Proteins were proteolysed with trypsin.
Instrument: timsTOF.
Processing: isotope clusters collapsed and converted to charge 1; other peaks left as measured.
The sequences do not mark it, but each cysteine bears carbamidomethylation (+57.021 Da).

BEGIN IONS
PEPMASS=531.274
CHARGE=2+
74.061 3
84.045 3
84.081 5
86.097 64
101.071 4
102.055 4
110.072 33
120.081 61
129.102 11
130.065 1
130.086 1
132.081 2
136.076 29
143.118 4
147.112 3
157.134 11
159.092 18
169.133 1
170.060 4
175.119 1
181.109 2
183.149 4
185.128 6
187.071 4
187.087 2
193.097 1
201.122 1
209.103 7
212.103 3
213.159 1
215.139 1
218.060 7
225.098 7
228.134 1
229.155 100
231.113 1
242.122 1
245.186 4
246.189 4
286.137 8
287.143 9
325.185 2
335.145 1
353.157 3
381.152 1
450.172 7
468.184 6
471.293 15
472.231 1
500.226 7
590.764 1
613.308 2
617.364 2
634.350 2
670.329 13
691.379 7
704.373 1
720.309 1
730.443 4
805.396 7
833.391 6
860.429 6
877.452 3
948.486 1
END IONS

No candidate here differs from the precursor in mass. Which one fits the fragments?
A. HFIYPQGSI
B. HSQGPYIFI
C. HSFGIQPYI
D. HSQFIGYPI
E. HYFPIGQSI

Select D (HSQFIGYPI). Matched b and y ion counts: 0 for A, 2 for B, 2 for C, 7 for D and 0 for E.

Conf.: 0.98
Explained peaks: 229.16 y2, 225.10 b2, 353.16 b3, 500.23 b4, 613.31 b5, 670.33 b6, 833.39 b7, 335.15 b3-H2O, 472.23 a4, 805.40 a7, 84.05 imm(Q-NH3), 86.10 imm(L/I), 101.07 imm(Q), 110.07 imm(H), 120.08 imm(F), 136.08 imm(Y)